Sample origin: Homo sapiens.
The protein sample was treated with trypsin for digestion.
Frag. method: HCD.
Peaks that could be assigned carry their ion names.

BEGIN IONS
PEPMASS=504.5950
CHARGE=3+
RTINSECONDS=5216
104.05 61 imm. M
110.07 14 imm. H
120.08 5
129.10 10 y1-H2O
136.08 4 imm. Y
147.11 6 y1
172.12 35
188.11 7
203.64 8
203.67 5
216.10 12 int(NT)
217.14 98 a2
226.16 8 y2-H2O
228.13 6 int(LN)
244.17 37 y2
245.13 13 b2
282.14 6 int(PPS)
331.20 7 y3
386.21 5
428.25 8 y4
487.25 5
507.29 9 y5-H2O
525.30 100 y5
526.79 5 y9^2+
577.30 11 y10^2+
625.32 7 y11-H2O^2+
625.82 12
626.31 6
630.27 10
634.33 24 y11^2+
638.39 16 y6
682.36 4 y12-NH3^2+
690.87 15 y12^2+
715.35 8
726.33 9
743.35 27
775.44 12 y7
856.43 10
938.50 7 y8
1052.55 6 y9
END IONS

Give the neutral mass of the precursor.
1510.763 Da, the result of (m/z minus 1.00728) times 3.

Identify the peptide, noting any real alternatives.
* MLNTNYHLPPSPK 0.99